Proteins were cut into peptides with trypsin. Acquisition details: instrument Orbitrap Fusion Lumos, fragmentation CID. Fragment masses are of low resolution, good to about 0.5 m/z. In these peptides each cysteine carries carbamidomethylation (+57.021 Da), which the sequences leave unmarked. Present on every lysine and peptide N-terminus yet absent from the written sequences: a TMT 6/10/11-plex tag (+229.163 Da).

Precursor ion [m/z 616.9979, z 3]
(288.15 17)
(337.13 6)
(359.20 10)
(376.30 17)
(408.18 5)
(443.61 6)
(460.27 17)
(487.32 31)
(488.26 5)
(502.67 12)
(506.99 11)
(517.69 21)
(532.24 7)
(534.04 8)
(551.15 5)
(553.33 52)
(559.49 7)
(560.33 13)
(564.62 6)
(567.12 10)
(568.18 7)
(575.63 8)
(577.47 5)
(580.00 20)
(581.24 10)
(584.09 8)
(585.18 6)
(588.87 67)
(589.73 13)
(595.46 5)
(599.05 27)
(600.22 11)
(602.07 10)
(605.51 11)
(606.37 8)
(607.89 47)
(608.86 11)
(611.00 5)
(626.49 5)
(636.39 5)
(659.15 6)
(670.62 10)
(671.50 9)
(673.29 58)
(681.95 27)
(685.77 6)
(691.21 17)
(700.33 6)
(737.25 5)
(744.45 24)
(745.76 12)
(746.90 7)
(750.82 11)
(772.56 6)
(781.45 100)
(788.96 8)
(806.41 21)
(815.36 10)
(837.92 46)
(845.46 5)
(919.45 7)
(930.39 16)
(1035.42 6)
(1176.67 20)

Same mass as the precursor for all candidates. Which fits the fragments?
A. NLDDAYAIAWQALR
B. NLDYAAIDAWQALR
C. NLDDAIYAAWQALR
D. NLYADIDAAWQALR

Choose D, NLYADIDAAWQALR.

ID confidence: 99%
Marked peaks:
288.15: y2
359.20: y3
487.32: y4
673.29: y5
744.45: y6
815.36: y7
408.18: y7^2
930.39: y8
691.21: b4
806.41: b5
919.45: b6
517.69: b7^2
553.33: b8^2
1176.67: b9
588.87: b9^2
681.95: b10^2
745.76: b11^2
781.45: b12^2
837.92: b13^2
772.56: b12-H2O^2
580.00: y10^2 or b9-H2O^2
488.26: y4 M+1